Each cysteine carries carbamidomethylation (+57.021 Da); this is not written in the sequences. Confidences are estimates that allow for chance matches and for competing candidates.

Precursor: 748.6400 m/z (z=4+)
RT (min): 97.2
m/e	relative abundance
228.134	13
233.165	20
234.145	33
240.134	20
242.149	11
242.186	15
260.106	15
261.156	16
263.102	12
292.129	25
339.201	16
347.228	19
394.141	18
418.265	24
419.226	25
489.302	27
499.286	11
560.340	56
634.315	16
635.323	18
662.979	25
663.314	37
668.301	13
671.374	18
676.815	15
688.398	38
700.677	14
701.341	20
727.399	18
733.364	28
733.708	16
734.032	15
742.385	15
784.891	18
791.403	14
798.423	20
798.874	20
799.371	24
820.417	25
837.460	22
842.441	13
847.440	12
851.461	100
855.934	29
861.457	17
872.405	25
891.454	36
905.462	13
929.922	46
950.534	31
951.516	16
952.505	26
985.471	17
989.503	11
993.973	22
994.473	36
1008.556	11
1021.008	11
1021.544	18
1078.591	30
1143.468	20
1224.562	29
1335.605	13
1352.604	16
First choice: AVGKEELGKNINADEAAAMGAVYQAAALSK at M+1 - 0.90
Modifications: none; Elemental formula: C128H212N36O44S; Matched intensity: 41%; Observed mass: 2990.531 Da (M+1 peak)
Peak annotations: 234.145 y_2 | 347.228 y_3 | 418.265 y_4 | 489.302 y_5 | 560.340 y_6 | 688.398 y_7 | 851.461 y_8 | 950.534 y_9 | 1078.591 y_11 | 228.134 b_3 | 727.399 b_7 | 784.891 b_15 2+ | 820.417 b_16 2+ | 855.934 b_17 2+ | 891.454 b_18 2+ | 1021.008 b_21 2+ | 671.374 y_7-NH3 | 339.201 b_4-NH3 | 260.106 int(AMG) | 292.129 int(YQ)

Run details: The biological material was derived from Homo sapiens. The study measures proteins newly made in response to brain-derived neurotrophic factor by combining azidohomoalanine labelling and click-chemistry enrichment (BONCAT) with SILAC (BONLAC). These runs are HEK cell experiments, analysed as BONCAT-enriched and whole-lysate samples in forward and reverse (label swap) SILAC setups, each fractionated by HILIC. The peptides come from proteins digested with trypsin. Tandem mass spectra were obtained by HCD.